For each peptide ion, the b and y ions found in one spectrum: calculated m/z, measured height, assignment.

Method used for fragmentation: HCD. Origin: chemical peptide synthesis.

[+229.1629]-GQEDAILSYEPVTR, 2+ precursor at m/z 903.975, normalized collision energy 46
175.119	430 y1
276.167	90 y2
287.192	230 b1
375.235	10 y3
415.250	180 b2
472.288	420 y4
544.293	130 b3
601.330	20 y5
659.320	1000 b4
730.357	590 b5
764.394	10 y6
843.441	230 b6
851.426	20 y7
956.525	60 b7
964.510	20 y8
1043.557	30 b8
1148.631	40 y10

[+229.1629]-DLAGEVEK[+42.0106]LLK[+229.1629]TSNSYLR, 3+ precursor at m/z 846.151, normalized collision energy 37
175.119	920 y1
288.203	130 y2
345.197	1000 b1
451.266	90 y3
458.281	480 b2
529.318	510 b3
538.298	150 y4
557.303	130 b8²⁺
586.340	190 b4
599.343	250 y8²⁺
652.341	140 y5
655.885	310 y9²⁺
712.427	270 y10²⁺
715.382	790 b5
739.373	290 y6
797.480	600 y11²⁺
814.451	410 b6
849.016	690 b11²⁺
862.001	210 y12²⁺
899.540	180 b12²⁺
911.535	330 y13²⁺
943.056	50 b13²⁺
943.493	490 b7
976.057	50 y14²⁺
1000.077	170 b14²⁺
1004.567	430 y15²⁺
1040.086	370 y16²⁺
1043.593	190 b15²⁺
1096.628	470 y17²⁺
1113.599	330 b8
1125.125	200 b16²⁺
1181.667	400 b17²⁺
1197.679	300 y8
1226.683	190 b9
1310.763	270 y9
1339.767	70 b10
1423.847	140 y10
1593.953	60 y11
1722.995	40 y12

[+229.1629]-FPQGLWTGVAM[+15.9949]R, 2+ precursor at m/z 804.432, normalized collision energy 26
175.119	120 y1
377.239	1000 b1
393.191	20 y3
474.291	20 b2
549.281	30 y5
602.350	50 b3
616.316	180 y11²⁺
650.329	30 y6
659.371	30 b4
836.408	60 y7
958.535	40 b6
1006.514	60 y9
1059.583	50 b7
1116.604	40 b8
1134.572	20 y10
1215.672	60 b9
1231.625	640 y11
1286.709	50 b10
1433.745	40 b11

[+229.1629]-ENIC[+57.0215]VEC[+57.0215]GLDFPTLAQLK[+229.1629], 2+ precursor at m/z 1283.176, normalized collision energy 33
359.213	360 b1
376.276	830 y1
473.256	470 b2
489.360	530 y2
586.340	580 b3
617.418	570 y3
688.456	620 y4
746.370	600 b4
801.540	200 y5
845.439	500 b5
902.587	80 y6
974.481	550 b6
999.640	1000 y7
1134.512	210 b7
1146.708	860 y8
1191.534	190 b8
1261.735	260 y9
1304.618	210 b9
1374.819	40 y10
1419.645	630 b10
1431.841	120 y11
1566.713	220 b11
1591.872	100 y12
1720.914	90 y13
1948.935	40 b15

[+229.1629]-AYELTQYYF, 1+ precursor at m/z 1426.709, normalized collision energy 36
301.207	360 b1
464.271	310 b2
593.313	1000 b3
706.397	390 b4
807.445	240 b5
935.504	180 b6
1098.567	30 b7

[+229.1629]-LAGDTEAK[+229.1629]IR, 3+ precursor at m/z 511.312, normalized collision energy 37
175.119	650 y1
288.203	40 y2
323.234	20 y3²⁺
343.254	150 b1
358.753	280 y4²⁺
414.291	70 b2
423.274	30 y5²⁺
471.313	40 b3
473.798	1000 y6²⁺
531.311	20 y7²⁺
559.822	80 y8²⁺
586.340	550 b4
595.341	210 y9²⁺
622.866	330 b8²⁺
679.408	180 b9²⁺
687.387	350 b5
716.498	20 y4
816.430	130 b6
887.467	40 b7
946.588	20 y6
1118.637	30 y8
1189.674	40 y9

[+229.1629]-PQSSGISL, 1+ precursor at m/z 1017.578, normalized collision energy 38
219.134	20 y2
327.223	60 b1
455.282	810 b2
542.314	490 b3
629.346	460 b4
686.367	1000 b5
799.451	380 b6
886.483	160 b7

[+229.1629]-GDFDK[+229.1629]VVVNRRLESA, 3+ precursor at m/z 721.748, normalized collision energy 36
177.087	40 y2
287.192	80 b1
402.219	560 b2
511.290	160 b5²⁺
560.824	200 b6²⁺
571.836	40 y10²⁺
575.315	120 y5
610.358	240 b7²⁺
659.892	120 b8²⁺
664.314	880 b4
716.914	120 b9²⁺
731.416	80 y6
750.465	1000 y11²⁺
794.964	40 b10²⁺
873.015	120 b11²⁺
881.512	320 y13²⁺
1142.664	40 y10

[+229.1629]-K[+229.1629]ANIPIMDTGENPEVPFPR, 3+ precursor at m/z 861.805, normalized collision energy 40
175.119	60 y1
272.172	100 y2
294.218	50 b1²⁺
329.736	110 b2²⁺
386.758	1000 b3²⁺
419.240	20 y3
443.300	440 b4²⁺
491.826	100 b5²⁺
516.293	290 y4
548.368	140 b6²⁺
587.428	100 b1
613.888	30 b7²⁺
615.361	250 y5
658.465	50 b2
671.402	110 b8²⁺
721.926	10 b9²⁺
744.404	10 y6
750.436	20 b10²⁺
772.508	320 b3
814.958	20 b11²⁺
841.457	170 y7
871.979	10 b12²⁺
885.592	120 b4
955.500	70 y8
1084.542	20 y9
1095.729	10 b6
1141.564	50 y10
1242.611	80 y11
1357.638	40 y12
1488.679	40 y13
1698.816	20 y15